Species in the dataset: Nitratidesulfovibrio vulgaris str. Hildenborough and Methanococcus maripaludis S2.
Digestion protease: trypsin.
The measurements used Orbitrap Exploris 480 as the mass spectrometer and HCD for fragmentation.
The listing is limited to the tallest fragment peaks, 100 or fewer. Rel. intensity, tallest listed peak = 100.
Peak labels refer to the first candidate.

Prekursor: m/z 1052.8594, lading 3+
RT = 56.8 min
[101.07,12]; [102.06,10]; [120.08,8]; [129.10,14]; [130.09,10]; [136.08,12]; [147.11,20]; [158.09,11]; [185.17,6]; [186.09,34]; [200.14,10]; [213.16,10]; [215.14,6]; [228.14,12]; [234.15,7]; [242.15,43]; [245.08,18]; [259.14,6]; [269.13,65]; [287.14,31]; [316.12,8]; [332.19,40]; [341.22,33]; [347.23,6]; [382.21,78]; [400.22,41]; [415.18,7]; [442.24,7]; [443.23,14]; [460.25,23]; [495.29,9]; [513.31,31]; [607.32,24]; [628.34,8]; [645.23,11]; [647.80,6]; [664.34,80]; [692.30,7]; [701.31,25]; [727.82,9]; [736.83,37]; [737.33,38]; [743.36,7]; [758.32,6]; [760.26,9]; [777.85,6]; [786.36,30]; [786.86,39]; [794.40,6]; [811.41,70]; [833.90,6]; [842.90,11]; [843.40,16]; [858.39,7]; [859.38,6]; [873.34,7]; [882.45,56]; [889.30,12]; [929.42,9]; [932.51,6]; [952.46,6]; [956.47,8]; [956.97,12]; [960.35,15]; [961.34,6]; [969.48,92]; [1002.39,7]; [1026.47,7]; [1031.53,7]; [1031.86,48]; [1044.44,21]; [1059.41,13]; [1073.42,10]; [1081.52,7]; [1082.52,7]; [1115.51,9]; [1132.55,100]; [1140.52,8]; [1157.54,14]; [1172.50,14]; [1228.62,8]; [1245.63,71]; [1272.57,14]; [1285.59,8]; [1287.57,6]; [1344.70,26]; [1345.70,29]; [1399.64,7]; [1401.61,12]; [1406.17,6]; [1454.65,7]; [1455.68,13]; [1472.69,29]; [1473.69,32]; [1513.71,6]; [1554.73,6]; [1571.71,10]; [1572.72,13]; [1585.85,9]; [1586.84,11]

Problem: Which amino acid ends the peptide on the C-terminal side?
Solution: K (lysine).

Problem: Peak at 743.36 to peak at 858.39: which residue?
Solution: Between the peaks lies a gap of 115.03, matching aspartate (D), for which the residue mass is 115.03.

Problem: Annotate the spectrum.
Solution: 147.11 (y1); 332.19 (y3); 460.25 (y4); 607.32 (y5); 664.34 (y6); 811.41 (y7); 882.45 (y8); 969.48 (y9); 1132.55 (y10); 1245.63 (y11); 1344.70 (y12); 1585.85 (y14); 186.09 (b2); 287.14 (b3); 400.22 (b4); 513.31 (b5); 628.34 (b6); 743.36 (b7); 858.39 (b8); 929.42 (b9); 1157.54 (b11); 1272.57 (b12); 1401.61 (b13); 1571.71 (b15); 129.10 (y1-H2O); 130.09 (y1-NH3); 442.24 (y4-H2O); 443.23 (y4-NH3); 952.46 (y9-NH3); 1115.51 (y10-NH3); 269.13 (b3-H2O); 382.21 (b4-H2O); 495.29 (b5-H2O); 158.09 (a2); 259.14 (a3); 185.17 (VL-CO internal); 200.14 (QV-CO internal); 213.16 (VL internal); 215.14 (TI internal); 228.14 (QV internal); 242.15 (LQ internal); 245.08 (DE internal); 316.12 (DEA internal); 341.22 (VLQ internal); 415.18 (DADL internal); 101.07 (Q immonium); 102.06 (E immonium); 120.08 (F immonium); 136.08 (Y immonium); 1345.70 (y12 isotope); 1572.72 (b15 isotope); 1586.84 (y14 isotope)

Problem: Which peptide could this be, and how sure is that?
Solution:
1. NATIIDDDADLDEAVLQVLYSAFGFQGQK (0.99)

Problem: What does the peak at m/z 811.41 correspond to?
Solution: m/z 811.41 corresponds to y7, i.e. the last 7 residues (FGFQGQK), charge 1+.